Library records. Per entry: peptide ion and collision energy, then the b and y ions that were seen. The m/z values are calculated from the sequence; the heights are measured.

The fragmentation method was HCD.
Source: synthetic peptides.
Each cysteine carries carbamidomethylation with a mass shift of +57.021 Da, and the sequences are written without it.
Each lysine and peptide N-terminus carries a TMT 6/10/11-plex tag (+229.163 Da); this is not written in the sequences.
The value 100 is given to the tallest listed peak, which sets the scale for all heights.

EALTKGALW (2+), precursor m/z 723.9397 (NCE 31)
205.097 3 y1
318.181 3 y2
359.213 17 b1
402.252 3 y5^2
430.250 13 b2
501.323 17 b5^2
529.834 14 b6^2
543.334 13 b3
565.353 76 b7^2
621.895 100 b8^2
644.382 8 b4
803.498 9 y5
904.545 16 y6
1017.629 10 y7
1058.661 2 b6
1088.667 23 y8
1129.698 4 b7

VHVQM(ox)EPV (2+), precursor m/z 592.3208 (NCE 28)
118.086 4 y1
215.139 100 y2
329.239 3 b1
344.182 4 y3
347.216 13 b4^2
420.734 31 b5^2
466.298 12 b2
485.255 96 b6^2
491.217 4 y4
533.781 21 b7^2
565.366 19 b3
619.276 2 y5
693.424 17 b4
840.460 8 b5
969.503 40 b6

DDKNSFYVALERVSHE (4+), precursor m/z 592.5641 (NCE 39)
148.060 12 y1
285.119 14 y2
314.164 4 y5^2
345.197 11 b1
372.151 6 y3
409.245 14 b3^2
460.224 12 b2
466.266 33 b4^2
470.746 5 y8^2
509.782 73 b5^2
583.316 100 b6^2
627.321 6 y5
633.012 11 b12^3
664.848 75 b7^2
695.046 14 b14^3
714.382 21 b8^2
749.901 13 b9^2
756.363 15 y6
869.448 14 y7
870.964 7 b11^2
940.485 42 y8
1039.553 12 y9

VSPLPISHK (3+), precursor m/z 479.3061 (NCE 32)
300.687 33 y3^2
329.239 5 b1
357.229 3 y4^2
376.276 47 y1
405.755 31 y5^2
416.271 29 b2
513.323 30 b3
600.367 56 y3
626.407 100 b4
713.451 14 y4
810.503 13 y5
836.544 6 b6
923.576 7 b7